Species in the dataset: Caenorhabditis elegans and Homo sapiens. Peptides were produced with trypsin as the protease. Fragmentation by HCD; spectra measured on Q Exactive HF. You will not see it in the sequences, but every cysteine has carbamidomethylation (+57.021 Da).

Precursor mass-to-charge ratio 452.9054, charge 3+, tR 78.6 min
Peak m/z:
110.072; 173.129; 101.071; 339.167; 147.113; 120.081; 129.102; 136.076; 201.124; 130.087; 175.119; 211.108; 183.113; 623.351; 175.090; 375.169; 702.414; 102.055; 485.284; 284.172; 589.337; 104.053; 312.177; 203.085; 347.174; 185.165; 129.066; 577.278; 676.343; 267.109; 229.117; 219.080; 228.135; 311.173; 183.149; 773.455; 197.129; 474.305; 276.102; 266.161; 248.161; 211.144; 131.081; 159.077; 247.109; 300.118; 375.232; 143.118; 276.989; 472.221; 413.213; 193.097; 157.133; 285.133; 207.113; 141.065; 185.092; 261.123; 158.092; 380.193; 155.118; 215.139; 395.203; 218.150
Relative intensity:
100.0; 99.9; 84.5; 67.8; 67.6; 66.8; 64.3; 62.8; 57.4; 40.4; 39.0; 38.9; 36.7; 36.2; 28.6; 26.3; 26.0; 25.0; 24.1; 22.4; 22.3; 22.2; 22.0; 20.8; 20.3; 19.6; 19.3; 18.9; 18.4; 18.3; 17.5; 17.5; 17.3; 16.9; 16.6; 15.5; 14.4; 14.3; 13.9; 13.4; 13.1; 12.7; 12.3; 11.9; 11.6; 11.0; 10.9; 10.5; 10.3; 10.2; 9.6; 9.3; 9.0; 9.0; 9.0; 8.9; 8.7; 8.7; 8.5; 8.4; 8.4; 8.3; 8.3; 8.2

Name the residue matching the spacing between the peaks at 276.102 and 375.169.
Subtraction gives 99.067, which matches the residue mass of valine (V) (99.068).

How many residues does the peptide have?
Peptide length = 12 residues.

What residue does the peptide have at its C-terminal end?
The residue is lysine (K).

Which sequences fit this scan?
M[Oxidation]AGVPYVPIEHK (0.99)

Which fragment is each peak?
102.06 = imm. E | 104.05 = imm. M | 110.07 = imm. H | 129.10 = y1-H2O | 130.09 = y1-NH3 | 136.08 = imm. Y | 147.11 = y1 | 207.11 = y3(2+) | 219.08 = b2 | 228.14 = int AGV | 266.16 = y2-H2O | 276.10 = b3 | 284.17 = y2 | 311.17 = b4-CH4SO | 312.18 = y5(2+) | 347.17 = a4 | 375.17 = b4 | 380.19 = int IEH | 395.20 = y3-H2O | 413.21 = y3 | 472.22 = b5 | 623.35 = y5
Probably co-isolated: MALDVVTR/2 at m/z 452.75, with 175.12 = y1 | 203.09 = b2 | 375.23 = y3 | 474.31 = y4 | 702.41 = y6 | 773.46 = y7